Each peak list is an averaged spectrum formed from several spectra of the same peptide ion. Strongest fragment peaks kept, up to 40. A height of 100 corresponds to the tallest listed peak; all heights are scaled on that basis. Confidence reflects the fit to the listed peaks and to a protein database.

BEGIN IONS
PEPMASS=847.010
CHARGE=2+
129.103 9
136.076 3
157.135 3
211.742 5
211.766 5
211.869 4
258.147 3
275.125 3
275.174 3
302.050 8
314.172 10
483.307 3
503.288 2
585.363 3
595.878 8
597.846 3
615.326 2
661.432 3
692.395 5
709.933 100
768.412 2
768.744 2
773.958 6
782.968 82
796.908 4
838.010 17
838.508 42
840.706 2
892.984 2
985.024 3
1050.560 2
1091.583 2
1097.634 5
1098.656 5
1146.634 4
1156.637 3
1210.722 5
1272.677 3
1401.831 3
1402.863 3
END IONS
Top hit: VVQRLPVRIELDQK [0.90]
PTMs: none; Elemental formula: C75H133N23O21; Matched intensity: 55%; Cleavages seen: 5 of 13; From protein: Multidrug export protein EmrA (emrA, P27303); Organism: Escherichia coli
Explained peaks:
y2 +QK 275.174
y4 +LD 503.288
y9 1097.634
y10 +L 1210.722
b4 483.307
b10++ 595.878
b12++ +LD 709.933
b13++ +Q 773.958
y1-H2O 129.103
y2-NH3 258.147
b12-NH3 1401.831
parent-H2O++ 838.010
parent-NH3++ 838.508
y9 iso1 1098.656

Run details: Species sampled: Escherichia coli. Fragmentation was done with HCD.